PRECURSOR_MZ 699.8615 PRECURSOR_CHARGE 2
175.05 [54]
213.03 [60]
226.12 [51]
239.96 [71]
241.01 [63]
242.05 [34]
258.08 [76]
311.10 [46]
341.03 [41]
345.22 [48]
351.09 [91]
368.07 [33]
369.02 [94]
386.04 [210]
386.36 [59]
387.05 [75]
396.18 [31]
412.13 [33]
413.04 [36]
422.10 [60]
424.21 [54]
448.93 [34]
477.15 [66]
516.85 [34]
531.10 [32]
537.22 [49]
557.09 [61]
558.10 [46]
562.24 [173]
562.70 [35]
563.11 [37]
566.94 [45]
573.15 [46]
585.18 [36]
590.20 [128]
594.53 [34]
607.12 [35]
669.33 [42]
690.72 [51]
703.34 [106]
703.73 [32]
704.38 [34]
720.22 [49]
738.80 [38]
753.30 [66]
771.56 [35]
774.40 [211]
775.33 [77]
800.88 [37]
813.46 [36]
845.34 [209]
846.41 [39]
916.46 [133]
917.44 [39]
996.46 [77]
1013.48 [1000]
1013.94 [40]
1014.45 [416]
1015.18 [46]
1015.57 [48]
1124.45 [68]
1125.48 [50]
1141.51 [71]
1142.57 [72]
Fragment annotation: 175.05 y1, 477.15 y4, 590.20 y5, 703.34 y6, 774.40 y7, 845.34 y8, 916.46 y9, 1013.48 y10, 1141.51 y11, 258.08 b2, 386.04 b3, 996.46 y10-17, 562.24 y11-18(2+), 239.96 b2-18, 368.07 b3-18, 369.02 b3-17, 537.22 b5-17, 607.12 b6-18, 775.33 y7 13C, 846.41 y8 13C, 917.44 y9 13C
Plausible peptides:
#1 C(cam)PQPAAAIISTNR: 99%
Calculated mass: 1397.7085 Da
Share of listed intensity explained: 55%
Bond coverage: 9 of 12
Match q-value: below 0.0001
Precursor neutral mass: 1397.708 Da
Order not fixed by the main ion series: C1-P2, S10-N12

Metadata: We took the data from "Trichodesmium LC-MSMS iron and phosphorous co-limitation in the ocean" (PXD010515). Species of origin: Trichodesmium erythraeum IMS101. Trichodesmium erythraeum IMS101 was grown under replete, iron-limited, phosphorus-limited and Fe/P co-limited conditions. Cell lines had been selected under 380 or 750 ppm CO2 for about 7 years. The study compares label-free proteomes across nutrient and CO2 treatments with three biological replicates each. Enzyme used for proteolysis: trypsin. Data were collected on Orbitrap Fusion. Fragments were measured at unit resolution, so match them within 0.5 m/z.